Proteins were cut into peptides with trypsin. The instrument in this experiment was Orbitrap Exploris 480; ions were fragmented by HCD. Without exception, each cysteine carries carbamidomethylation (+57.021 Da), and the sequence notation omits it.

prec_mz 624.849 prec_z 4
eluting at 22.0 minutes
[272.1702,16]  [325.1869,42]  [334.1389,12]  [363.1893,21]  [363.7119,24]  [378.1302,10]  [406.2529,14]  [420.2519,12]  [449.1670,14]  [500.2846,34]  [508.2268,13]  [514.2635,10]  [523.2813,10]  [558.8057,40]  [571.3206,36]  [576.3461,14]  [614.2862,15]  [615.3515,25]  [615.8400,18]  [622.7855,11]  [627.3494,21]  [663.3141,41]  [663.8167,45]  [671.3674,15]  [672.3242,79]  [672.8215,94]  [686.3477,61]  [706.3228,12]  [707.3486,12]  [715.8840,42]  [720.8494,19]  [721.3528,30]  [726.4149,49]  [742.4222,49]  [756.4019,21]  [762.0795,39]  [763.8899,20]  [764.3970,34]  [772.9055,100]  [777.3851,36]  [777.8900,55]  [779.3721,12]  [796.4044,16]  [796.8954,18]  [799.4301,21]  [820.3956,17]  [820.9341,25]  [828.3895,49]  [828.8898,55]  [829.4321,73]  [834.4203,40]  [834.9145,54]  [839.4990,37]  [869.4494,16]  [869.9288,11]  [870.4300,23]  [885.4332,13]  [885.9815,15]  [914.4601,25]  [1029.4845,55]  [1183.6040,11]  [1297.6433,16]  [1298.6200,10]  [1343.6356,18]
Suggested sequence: IVKQEQILNSNIAGRDQLIDTK
Confidence in the match: 0.90
Modifications: none
Molecular formula: C107H186N32O36
Cleavages seen: 9 of 21
Neutral mass: 2495.367 Da
Order taken from the database: I1-V2, K3-Q6, S10-N11, G14-I19, D20-K22
Annotated peaks:
y14^2	772.9055
b6	726.4149
y13^2	715.8840
y10^2	558.8057
y20^3	762.0795
b7	839.4990
y14-NH3^2	764.3970
y11^2	615.3515
y15-NH3^2	820.9341
b6^2	363.7119
y3	363.1893
y14-H2O^2	763.8899
y16^2	885.9815
b7^2	420.2519
y9^2	523.2813
internal KQEQ	514.2635
Likely co-fragmented peptide: AFDDLDAPVER, charge 2, m/z 624.30; its peaks: b3 334.1389, b4 449.1670, y4 500.2846, y5 571.3206, y6 686.3477, y7 799.4301, y8 914.4601, y9 1029.4845